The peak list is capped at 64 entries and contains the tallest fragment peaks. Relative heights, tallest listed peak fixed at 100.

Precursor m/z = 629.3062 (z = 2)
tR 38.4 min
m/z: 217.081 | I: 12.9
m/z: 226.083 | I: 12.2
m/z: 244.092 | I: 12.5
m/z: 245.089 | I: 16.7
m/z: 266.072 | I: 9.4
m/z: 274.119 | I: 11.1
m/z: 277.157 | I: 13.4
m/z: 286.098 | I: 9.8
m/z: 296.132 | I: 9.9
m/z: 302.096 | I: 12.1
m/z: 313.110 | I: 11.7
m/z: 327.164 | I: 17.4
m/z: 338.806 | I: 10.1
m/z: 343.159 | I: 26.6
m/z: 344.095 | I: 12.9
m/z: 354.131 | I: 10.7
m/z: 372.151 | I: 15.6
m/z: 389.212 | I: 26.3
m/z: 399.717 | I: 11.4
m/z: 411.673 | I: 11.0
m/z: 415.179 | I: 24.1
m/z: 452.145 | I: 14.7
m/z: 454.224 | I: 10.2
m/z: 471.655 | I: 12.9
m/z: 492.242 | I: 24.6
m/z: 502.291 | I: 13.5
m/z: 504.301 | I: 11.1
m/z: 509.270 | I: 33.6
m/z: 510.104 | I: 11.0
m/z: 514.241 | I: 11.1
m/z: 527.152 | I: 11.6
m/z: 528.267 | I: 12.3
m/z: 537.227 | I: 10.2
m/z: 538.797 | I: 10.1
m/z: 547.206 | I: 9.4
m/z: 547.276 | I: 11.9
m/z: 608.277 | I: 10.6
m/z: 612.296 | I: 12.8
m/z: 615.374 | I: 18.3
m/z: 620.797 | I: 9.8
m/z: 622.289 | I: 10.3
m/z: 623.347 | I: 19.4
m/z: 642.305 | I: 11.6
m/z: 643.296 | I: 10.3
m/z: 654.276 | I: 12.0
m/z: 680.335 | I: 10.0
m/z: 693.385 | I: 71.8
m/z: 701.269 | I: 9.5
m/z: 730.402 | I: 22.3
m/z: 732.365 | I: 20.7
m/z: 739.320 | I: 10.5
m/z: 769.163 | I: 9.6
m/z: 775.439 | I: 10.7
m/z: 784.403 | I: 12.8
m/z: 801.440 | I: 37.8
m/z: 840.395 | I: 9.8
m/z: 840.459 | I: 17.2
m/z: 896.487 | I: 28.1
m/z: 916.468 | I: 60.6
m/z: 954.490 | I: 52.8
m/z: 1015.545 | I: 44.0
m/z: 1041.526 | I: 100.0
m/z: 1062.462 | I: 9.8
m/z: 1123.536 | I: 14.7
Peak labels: 1041.526 (y10) | 693.385 (y6) | 954.490 (y9) | 509.270 (y4) | 492.242 (y4-NH3) | 840.459 (y7) | 217.081 (b2) | 286.098 (b3-H2O) | 620.797 (parent-NH3²⁺) | 547.206 (b6-H2O)
Candidates, best first:
1. SESGGFAIQAYK | fairly high, 90%
Modified residues: none; Precursor mass error: -4.7 ppm; Share of listed intensity explained: 29%; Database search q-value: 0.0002; Measured neutral mass: 1256.598 Da
Apparently also in the isolation window: NEVDADLINAGK, charge 2, m/z 629.82; its peaks: 244.092 (b2) | 343.159 (b3) | 389.212 (y4) | 502.291 (y5) | 615.374 (y6) | 730.402 (y7) | 801.440 (y8) | 916.468 (y9)

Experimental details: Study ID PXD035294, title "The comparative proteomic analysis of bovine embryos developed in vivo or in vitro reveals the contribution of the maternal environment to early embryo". The sample was obtained from Bos taurus. Conditions of this sample: material: pool of 4 embryos; time: 4-6 cell stage. Digested with trypsin. Mass spectrometer used: timsTOF.